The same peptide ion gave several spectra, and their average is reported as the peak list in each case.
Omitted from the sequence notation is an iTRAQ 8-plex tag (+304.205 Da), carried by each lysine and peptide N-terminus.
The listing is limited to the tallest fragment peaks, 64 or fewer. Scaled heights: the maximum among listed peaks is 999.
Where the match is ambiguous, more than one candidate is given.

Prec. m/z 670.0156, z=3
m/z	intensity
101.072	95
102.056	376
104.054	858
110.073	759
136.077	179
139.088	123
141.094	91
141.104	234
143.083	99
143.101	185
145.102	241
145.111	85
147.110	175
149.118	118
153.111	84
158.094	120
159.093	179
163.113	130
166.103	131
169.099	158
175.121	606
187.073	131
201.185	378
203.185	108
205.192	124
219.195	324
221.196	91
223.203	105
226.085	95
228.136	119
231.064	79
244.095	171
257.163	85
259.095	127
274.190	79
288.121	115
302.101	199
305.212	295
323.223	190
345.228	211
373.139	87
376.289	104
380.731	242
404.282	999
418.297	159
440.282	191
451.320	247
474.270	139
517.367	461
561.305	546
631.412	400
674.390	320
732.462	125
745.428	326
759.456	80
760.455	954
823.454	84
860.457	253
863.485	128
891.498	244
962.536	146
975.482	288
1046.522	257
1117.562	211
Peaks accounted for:
m/z 175.121: y1 +R
m/z 274.190: y2 +V
m/z 345.228: y3 +A
m/z 474.270: y4 +E
m/z 561.305: y5 +S
m/z 674.390: y6 +L
m/z 745.428: y7 +A
m/z 860.457: y8 +D
m/z 975.482: y9 +D
m/z 1046.522: y10 +A
m/z 1117.562: y11 +A
m/z 404.282: b1 +V
m/z 517.367: b2 +L
m/z 631.412: b3 +N
m/z 760.455: b4 +E
m/z 891.498: b5 +M
m/z 962.536: b6 +A
m/z 158.094: y1-NH3
m/z 257.163: y2-NH3
m/z 376.289: a1
m/z 732.462: a4
m/z 143.083: int(AA)
m/z 187.073: int(AD)
m/z 226.085: int(NE-H2O)
m/z 228.136: int(LN)
m/z 231.064: int(DD)
m/z 244.095: int(NE)
m/z 288.121: int(SEA)
m/z 302.101: int(ADD)
m/z 373.139: int(AADD)
m/z 102.056: imm. E
m/z 104.054: imm. M
m/z 305.212: tag ion
Peptide: VLNEMAADDALSEAVR (0.99)
PTMs: only the fixed ones
Calculated mass: 2007.0250 Da
Bonds covered: 15 of 15
Protein match: UPF0253 protein YaeP (yaeP, P0A8K5)
Species: Escherichia coli
Residues whose order the peaks leave open: none

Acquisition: In terms of species, the sample is from Escherichia coli. Fragmentation technique: HCD.